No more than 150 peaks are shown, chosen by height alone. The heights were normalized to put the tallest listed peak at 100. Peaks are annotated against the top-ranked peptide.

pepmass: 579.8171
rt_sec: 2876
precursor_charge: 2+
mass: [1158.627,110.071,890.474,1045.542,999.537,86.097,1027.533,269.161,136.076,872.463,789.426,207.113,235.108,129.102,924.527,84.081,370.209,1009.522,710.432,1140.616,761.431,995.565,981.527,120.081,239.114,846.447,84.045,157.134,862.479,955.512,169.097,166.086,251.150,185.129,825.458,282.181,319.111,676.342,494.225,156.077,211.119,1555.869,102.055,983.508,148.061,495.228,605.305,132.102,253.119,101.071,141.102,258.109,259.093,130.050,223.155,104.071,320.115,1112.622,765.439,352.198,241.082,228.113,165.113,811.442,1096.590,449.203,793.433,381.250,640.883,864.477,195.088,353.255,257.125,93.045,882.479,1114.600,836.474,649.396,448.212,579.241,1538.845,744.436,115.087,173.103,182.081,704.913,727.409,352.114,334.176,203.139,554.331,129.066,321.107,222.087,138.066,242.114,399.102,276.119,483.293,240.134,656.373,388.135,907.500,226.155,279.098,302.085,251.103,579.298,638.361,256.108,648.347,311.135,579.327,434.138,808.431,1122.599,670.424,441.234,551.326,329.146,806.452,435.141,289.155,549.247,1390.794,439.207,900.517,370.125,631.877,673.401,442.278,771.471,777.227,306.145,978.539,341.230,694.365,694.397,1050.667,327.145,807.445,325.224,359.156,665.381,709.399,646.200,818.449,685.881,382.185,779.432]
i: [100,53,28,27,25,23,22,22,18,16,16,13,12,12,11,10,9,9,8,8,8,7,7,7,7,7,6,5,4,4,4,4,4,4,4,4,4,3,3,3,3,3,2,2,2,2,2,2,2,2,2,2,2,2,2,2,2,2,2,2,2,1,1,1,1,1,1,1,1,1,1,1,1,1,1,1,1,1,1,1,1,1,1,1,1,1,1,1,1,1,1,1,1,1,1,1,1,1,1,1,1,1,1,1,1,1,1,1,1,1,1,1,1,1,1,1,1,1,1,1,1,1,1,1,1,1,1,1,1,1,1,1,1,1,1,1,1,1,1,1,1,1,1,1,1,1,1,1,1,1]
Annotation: 132.10 is y1, 269.16 is y2, 370.21 is y3, 483.29 is y4, 554.33 is y5, 710.43 is y6, 825.46 is y7, 924.53 is y8, 995.57 is y9, 235.11 is b2, 334.18 is b3, 449.20 is b4, 605.31 is b5, 676.34 is b6, 789.43 is b7, 890.47 is b8, 1027.53 is b9, 251.15 is y2-H2O, 352.20 is y3-H2O, 807.45 is y7-H2O, 808.43 is y7-NH3, 907.50 is y8-NH3, 978.54 is y9-NH3, 872.46 is b8-H2O, 1009.52 is b9-H2O, 207.11 is a2, 648.35 is a6, 761.43 is a7, 862.48 is a8, 999.54 is a9, 1158.63 is p, 157.13 is int(AI-CO), 185.13 is int(AI), 211.12 is int(TH-CO), 239.11 is int(TH), 341.23 is int(RAI), 442.28 is int(RAIT), 86.10 is Imm-L/I, 110.07 is Imm-H, 136.08 is Imm-Y
Sequence: YAVDRAITHL (high)
Modifications: none
Elemental formula: C52H83N15O15
Error: +0.3 ppm
Bonds covered: 9 of 9
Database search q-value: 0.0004
Protein match: Heterogeneous nuclear ribonucleoprotein L (HNRNPL, P14866)
Protein positions: 430-439
Order taken from the database: none

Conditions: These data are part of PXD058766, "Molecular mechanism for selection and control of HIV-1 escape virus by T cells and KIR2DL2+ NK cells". Species listed for the study: Homo sapiens and Human immunodeficiency virus 1. The sample: strain: CD4.221-C*12:02; material: B lymphoblastoid cells; treatment: HIV-1 NL4-3 PolV472A infection; genotype: virus Pol V472A mutant; time: 3 days post infection; extract: HLA class I peptides (W6/32 immunoprecipitation); fraction: even fraction pool. The peptides were measured without protease digestion. Measurements were performed with Q Exactive HF as the instrument.